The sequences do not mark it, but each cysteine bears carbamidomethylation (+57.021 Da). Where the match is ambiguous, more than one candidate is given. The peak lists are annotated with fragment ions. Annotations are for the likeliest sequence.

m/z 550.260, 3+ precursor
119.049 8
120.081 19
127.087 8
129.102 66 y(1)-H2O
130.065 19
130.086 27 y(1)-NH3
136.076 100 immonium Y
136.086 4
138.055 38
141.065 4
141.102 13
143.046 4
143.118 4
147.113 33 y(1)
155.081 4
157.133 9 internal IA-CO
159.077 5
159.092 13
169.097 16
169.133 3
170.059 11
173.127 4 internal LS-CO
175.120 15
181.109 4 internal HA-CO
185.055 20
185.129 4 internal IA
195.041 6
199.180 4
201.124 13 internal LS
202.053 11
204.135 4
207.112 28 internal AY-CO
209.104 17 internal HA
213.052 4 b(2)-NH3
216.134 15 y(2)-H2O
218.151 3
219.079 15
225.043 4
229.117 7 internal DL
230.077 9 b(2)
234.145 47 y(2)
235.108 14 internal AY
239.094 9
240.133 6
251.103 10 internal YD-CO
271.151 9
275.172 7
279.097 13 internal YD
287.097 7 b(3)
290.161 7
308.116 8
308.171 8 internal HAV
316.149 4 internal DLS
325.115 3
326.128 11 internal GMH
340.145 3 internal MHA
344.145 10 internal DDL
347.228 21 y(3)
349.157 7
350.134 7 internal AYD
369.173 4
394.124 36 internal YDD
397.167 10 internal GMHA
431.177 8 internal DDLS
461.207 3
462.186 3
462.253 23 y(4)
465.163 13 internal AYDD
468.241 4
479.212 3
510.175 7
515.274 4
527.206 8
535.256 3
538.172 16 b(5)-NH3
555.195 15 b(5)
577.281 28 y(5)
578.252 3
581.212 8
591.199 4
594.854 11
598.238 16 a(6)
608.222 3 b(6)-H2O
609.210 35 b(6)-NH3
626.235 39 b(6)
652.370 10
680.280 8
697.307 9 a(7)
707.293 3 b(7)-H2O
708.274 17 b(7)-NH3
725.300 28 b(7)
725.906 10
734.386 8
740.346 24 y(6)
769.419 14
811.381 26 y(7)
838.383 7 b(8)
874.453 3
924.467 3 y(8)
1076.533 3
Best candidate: DNGMHAVIAYDDLSK (confidence 99%)
PTMs: none; Elemental formula: C70H109N19O25S; Intensity explained: 66%; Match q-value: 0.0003; Neutral mass: 1647.758 Da; Order not shown by the fragments: D1-N2, M4-H5

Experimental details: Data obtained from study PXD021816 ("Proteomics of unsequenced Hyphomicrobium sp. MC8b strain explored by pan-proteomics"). Species: Hyphomicrobium sp. MC8b. Sample conditions: strain: MC8b; material: cells; medium: mineral minimal medium; time: exponential phase; genome: PRJEB40967. Digested with trypsin. The mass spectrometer used for acquisition was Q Exactive HF.